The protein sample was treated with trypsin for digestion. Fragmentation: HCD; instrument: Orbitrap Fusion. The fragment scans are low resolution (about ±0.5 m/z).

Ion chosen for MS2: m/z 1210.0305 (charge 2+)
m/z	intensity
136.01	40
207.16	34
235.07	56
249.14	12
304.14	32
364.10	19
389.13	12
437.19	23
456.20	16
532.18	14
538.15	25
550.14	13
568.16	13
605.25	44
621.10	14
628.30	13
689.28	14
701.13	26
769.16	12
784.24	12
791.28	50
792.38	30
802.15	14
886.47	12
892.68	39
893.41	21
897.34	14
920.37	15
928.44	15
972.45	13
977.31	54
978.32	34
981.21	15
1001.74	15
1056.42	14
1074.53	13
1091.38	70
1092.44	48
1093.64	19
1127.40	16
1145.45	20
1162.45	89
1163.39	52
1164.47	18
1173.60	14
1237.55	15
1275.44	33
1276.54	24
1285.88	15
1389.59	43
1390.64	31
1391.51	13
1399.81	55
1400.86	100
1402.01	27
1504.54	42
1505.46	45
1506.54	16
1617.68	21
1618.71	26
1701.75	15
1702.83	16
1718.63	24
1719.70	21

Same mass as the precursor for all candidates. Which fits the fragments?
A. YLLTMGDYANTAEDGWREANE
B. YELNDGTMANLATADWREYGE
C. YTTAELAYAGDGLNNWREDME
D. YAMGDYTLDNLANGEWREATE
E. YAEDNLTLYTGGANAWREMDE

Select D (YAMGDYTLDNLANGEWREATE).

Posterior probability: 0.99
Identified fragments: a2 (207.16), b2 (235.07), y2 (249.14), b5 (538.15), y5 (605.25), b6 (701.13), b7-H2O (784.24), y6 (791.28), y6 isotope (792.38), b7 (802.15), b8-H2O (897.34), y7 (920.37), y8 (977.31), y8 isotope (978.32), y9 (1091.38), y9 isotope (1092.44), b10-NH3 (1127.40), y10-NH3 (1145.45), y10 (1162.45), y10 isotope (1163.39), y11 (1275.44), y11 isotope (1276.54), y12 (1389.59), y12 isotope (1390.64), y13 (1504.54), y13 isotope (1505.46), y14 (1617.68), y14 isotope (1618.71), y15-NH3 (1701.75), y15-NH3 isotope (1702.83), y15 (1718.63), y15 isotope (1719.70)